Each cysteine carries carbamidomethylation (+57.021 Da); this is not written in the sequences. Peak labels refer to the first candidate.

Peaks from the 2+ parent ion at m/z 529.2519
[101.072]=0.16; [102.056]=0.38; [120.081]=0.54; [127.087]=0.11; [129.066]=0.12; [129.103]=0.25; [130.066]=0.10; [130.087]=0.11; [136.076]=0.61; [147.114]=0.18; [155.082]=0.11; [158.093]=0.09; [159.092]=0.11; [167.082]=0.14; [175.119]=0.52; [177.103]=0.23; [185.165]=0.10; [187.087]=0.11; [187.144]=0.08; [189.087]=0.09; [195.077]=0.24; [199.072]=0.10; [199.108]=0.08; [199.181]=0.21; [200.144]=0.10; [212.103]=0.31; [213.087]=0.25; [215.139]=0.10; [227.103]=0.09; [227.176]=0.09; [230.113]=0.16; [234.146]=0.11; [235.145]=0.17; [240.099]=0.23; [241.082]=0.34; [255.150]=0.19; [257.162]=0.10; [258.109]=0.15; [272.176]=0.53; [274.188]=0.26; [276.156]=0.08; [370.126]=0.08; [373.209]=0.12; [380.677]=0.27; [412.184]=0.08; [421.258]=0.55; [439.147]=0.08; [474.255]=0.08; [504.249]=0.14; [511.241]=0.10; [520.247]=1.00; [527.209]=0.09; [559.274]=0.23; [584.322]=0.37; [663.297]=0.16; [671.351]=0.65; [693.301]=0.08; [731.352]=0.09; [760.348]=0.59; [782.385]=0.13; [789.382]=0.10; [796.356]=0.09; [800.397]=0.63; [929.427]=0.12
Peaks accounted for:
- 175.119: y1 +R
- 274.188: y2 +V
- 421.258: y3 +F
- 584.322: y4 +Y
- 671.351: y5 +S
- 800.397: y6 +Q(deam)
- 258.109: b2 +QE
- 158.093: y1-17
- 257.162: y2-17
- 782.385: y6-18
- 240.099: b2-18
- 241.082: b2-17
- 370.126: b3-17
- 101.072: a1
- 230.113: a2
- 520.247: parent-18^2
- 102.056: immonium E
- 120.081: immonium F
- 136.076: immonium Y
Best hit: QEQ(deam)SYFVR [0.99]
Calculated mass: 1056.4876 Da; Precursor mass error: +1.5 ppm; Intensity explained: 50%; Bond coverage: 6 of 7; Precursor neutral mass: 1056.489 Da; Order not fixed by the main ion series: Q1-E2

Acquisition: Organism(s): Homo sapiens. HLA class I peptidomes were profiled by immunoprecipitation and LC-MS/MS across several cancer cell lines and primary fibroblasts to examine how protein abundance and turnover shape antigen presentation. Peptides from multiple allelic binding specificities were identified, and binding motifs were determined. Conditions of this sample: material: cells; extract: HLA class I bound peptides (immunoprecipitation); fraction: SCX fraction 1. Fragmentation by HCD.